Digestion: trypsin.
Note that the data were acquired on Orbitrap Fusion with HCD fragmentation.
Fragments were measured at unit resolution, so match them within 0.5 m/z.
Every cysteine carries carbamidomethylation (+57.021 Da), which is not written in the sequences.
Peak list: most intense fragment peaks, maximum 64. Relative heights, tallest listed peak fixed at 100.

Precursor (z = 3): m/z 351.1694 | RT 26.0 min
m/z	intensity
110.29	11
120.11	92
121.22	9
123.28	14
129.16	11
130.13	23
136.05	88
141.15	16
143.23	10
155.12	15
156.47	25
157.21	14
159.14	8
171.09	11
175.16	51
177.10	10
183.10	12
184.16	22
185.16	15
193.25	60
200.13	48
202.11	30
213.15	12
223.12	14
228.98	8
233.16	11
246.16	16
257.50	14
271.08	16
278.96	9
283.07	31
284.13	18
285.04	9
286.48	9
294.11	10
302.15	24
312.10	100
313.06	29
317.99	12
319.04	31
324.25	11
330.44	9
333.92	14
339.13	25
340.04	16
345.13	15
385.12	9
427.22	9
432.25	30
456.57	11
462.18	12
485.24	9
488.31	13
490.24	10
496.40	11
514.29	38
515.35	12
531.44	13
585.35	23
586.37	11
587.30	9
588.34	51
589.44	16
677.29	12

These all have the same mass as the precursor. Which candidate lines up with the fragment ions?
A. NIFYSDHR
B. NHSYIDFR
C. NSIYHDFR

Choose A, NIFYSDHR. Matched b and y fragment ions: 8 for A, 2 for B and 2 for C.

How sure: high, 95%
Marked peaks: imm. H = 110.29, imm. F = 120.11, imm. Y = 136.05, y1 = 175.16, a2 = 200.13, y2 = 312.10, y5²⁺ = 339.13, y3 = 427.22, y4 = 514.29, y4 13C = 515.35, y5 = 677.29